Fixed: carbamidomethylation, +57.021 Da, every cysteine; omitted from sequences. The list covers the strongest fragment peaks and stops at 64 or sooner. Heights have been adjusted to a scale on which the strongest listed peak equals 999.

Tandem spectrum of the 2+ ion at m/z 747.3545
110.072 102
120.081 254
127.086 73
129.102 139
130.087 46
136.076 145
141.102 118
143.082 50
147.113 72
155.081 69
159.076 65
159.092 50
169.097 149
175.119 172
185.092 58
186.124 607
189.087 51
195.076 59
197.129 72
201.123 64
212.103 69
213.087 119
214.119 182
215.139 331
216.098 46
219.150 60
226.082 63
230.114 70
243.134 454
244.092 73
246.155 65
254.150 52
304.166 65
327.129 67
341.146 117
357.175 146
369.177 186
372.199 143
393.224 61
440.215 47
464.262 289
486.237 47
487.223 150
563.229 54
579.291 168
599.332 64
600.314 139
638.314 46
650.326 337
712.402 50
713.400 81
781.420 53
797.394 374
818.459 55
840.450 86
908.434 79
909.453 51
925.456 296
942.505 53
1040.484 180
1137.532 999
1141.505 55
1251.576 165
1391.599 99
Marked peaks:
ion	m/z
y1	175.119
y2	246.155
y3	393.224
y4	464.262
y5	579.291
y6	650.326
y7	797.394
y8	925.456
y9	1040.484
y10	1137.532
y11	1251.576
b2	243.134
b3	357.175
y8-NH3	908.434
a2	215.139
internal PD-CO	185.092
internal NP	212.103
internal PD	213.087
internal EN-CO	216.098
internal EN-H2O	226.082
internal EN	244.092
internal NPD	327.129
internal ENP	341.146
imm(F)	120.081
What it could be: {"LENPDQFADAFAR": "99%"}
Modified residues: none
Formula: C66H96N18O22
Calculated mass: 1492.6947 Da
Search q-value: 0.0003
Protein: Catalase-peroxidase (katG, A0A2J8CR15)
Measured neutral mass: 1492.694 Da
Order not shown by the fragments: L1-E2

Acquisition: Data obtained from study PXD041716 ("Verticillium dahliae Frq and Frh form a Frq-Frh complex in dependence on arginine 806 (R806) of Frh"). Species: Verticillium dahliae JR2. Experimental condition: strain: JR2; material: mycelium; medium: simulated xylem medium; time: 2 days; extract: GFP pull-down eluate. Peptides were produced with trypsin as the protease. The instrument used was Q Exactive HF. Fragments with a clear isotope pattern were recalculated as singly charged ions.